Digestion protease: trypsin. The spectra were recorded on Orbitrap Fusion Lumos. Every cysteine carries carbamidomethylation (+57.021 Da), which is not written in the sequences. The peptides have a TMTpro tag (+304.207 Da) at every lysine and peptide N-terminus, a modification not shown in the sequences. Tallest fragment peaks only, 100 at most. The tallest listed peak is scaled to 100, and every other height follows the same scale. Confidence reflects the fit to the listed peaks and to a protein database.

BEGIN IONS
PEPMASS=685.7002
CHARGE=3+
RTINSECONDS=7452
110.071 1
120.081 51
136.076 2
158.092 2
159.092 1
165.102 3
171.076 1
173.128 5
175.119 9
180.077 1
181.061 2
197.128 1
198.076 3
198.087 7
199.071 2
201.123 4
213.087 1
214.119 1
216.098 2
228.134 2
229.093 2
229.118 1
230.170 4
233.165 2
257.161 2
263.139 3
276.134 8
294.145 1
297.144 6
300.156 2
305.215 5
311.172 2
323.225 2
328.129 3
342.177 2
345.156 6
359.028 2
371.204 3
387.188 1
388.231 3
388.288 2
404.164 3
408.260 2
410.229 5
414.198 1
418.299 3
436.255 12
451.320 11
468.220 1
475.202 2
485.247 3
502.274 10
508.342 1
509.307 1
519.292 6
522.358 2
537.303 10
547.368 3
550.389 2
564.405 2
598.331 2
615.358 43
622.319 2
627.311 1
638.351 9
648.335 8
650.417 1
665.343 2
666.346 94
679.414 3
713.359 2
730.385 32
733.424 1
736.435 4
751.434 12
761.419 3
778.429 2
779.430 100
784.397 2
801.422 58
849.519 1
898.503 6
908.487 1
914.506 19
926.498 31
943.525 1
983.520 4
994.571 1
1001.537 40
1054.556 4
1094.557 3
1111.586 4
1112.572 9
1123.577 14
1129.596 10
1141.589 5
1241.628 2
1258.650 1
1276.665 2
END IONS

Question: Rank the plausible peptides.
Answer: MTELFQSLADLNNVR (confidence 99%)

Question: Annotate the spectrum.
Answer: [(120.08, "imm F"), (158.09, "y1-NH3"), (173.13, "internal-SL-CO"), (175.12, "y1"), (198.09, "internal-QS-H2O"), (201.12, "internal-SL"), (214.12, "internal-NV"), (216.10, "internal-QS"), (228.13, "internal-LN"), (229.09, "internal-NN"), (229.12, "internal-DL"), (257.16, "y2-NH3"), (276.13, "internal-FQ"), (300.16, "internal-LAD"), (305.22, "intact tag"), (342.18, "internal-LNN"), (371.20, "y3-NH3"), (387.19, "internal-SLAD"), (388.23, "y3"), (408.26, "a1"), (414.20, "internal-ADLN"), (436.26, "b1"), (485.25, "y4-NH3"), (502.27, "y4"), (509.31, "a2"), (519.29, "b2-H2O"), (537.30, "b2"), (598.33, "y5-NH3"), (615.36, "y5"), (638.35, "a3"), (648.34, "b3-H2O"), (666.35, "b3"), (713.36, "y6-NH3"), (730.39, "y6"), (751.43, "a4"), (761.42, "b4-H2O"), (779.43, "b4"), (784.40, "y7-NH3"), (801.42, "y7"), (898.50, "a5"), (908.49, "b5-H2O"), (914.51, "y8"), (926.50, "b5"), (983.52, "y9-H2O"), (1001.54, "y9"), (1054.56, "b6"), (1111.59, "y10-H2O"), (1112.57, "y10-NH3"), (1123.58, "b7-H2O"), (1129.60, "y10"), (1141.59, "b7"), (1258.65, "y11-H2O"), (1276.67, "y11")]